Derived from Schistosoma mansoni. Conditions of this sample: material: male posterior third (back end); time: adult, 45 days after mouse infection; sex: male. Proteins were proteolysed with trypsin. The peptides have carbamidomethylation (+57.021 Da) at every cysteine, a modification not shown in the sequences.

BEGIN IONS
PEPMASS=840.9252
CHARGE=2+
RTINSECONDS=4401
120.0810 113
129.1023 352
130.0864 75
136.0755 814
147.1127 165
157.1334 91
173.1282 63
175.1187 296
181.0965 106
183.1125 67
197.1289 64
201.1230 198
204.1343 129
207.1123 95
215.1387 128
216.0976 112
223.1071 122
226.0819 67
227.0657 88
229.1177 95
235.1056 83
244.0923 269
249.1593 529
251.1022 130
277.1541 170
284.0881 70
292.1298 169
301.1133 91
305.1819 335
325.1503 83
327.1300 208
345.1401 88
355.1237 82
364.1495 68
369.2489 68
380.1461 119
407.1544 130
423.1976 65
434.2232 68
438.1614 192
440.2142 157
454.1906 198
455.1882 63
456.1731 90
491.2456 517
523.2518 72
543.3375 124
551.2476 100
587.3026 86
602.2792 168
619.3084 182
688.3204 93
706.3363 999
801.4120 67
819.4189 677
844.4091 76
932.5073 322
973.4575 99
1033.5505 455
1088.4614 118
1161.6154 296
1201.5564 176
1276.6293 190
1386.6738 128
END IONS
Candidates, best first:
1) IYQDGATIISQGETGK	0.99
Formula: C72H117N19O27
Monoisotopic mass: 1679.8366 Da
Precursor mass error: -0.5 ppm
Matched intensity: 69%
Source protein: cAMP-dependent protein kinase type II regulatory subunit (A0A3Q0KLT7)
Organism: Schistosoma mansoni
Precursor neutral mass: 1679.836 Da
Order not fixed by the main ion series: I1-Y2, G5-A6
Interpreted peaks: y7 706.3363; imm. Y 136.0755; y8 819.4189; a2 249.1593; y5 491.2456; y10 1033.5505; y1-H2O 129.1023; y3 305.1819; y9 932.5073; y12 1161.6154; internal-QD 244.0923; internal-IS 201.1230; y13 1276.6293; y6 619.3084; b2 277.1541; internal-YQ 292.1298; y6-NH3 602.2792; y1 147.1127; internal-YQD 407.1544; y2 204.1343; internal-TI 215.1387; y14-H2O 1386.6738; internal-SQ 216.0976; y7-H2O 688.3204; internal-QDG 301.1133; internal-DGAT 345.1401; y1-NH3 130.0864; y4 434.2232; y8-H2O 801.4120; internal-IS-H2O 183.1125; internal-TI-H2O 197.1289; internal-IS-CO 173.1282